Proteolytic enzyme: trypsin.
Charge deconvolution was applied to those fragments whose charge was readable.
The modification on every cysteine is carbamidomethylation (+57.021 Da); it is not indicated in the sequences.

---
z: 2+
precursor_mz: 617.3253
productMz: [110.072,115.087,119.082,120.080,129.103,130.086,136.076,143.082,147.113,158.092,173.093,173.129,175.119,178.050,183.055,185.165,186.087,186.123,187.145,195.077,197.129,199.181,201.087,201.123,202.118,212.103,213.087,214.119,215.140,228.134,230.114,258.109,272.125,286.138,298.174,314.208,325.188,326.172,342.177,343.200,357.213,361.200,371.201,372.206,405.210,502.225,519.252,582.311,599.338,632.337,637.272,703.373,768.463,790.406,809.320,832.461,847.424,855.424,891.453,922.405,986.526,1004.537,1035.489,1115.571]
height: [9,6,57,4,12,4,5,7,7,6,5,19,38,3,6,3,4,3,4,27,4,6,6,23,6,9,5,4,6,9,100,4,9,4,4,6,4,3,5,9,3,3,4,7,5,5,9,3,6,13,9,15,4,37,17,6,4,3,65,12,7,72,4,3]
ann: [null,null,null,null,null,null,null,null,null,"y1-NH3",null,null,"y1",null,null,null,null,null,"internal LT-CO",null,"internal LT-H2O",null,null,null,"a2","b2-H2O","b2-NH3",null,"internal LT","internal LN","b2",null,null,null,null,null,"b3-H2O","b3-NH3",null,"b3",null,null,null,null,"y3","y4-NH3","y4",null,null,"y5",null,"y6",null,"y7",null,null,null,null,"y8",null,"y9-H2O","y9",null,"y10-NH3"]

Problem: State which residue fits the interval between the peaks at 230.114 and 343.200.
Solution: The peaks are 113.086 apart, matching leucine or isoleucine (L/I) with residue mass 113.084.

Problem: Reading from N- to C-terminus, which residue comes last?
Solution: R, that is, arginine.

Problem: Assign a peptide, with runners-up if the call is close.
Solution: TQLTSALNTER - 0.99

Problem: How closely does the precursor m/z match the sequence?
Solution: theoretical_mz=617.3253; error=0.0 ppm.

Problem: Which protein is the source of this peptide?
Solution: Vacuolar protein sorting-associated protein 54 (LOC118281578, A0A2H1V2S6, Spodoptera frugiperda), residues 591 to 601.